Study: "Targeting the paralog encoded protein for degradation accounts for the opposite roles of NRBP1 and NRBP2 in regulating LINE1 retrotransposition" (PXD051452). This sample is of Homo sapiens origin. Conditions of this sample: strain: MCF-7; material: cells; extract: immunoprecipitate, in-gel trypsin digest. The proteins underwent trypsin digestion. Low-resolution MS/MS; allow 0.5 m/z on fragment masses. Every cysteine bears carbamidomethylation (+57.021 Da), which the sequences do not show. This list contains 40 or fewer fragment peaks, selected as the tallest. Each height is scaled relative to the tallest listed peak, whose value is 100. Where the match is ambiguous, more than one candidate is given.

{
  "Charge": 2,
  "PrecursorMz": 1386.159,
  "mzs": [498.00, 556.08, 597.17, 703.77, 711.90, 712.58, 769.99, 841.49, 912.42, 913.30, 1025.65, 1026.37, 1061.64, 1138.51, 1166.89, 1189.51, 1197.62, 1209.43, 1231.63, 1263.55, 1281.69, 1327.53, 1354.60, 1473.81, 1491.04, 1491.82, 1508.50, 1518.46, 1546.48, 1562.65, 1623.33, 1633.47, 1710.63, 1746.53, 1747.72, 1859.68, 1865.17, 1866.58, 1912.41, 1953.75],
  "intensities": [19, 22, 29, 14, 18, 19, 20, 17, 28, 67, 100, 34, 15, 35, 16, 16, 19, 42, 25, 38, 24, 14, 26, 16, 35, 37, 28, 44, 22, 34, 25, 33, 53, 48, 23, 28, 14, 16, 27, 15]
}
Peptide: LM(ox)AESTGLELSDEVAALLAEDVCYR, 99%
Modified residues: oxidation on M2 | Molecular formula: C117H191N29O44S2 | Theoretical neutral mass: 2770.3041 Da | Explained intensity: 51% | Cleavages seen: 10 of 24 | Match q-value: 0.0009 | Species: Homo sapiens | Measured neutral mass: 2770.303 Da
Fragment matches:
* 498.00 = y3
* 597.17 = y4
* 711.90 = y5
* 841.49 = y6
* 912.42 = y7 or y16^2
* 1025.65 = y8
* 1061.64 = b10 or y19^2
* 1138.51 = y9
* 1209.43 = y10
* 1263.55 = b12
* 1508.50 = y13
* 1562.65 = b15
* 1633.47 = b16
* 1710.63 = y15
* 1746.53 = b17
* 1747.72 = b17+i
* 1859.68 = b18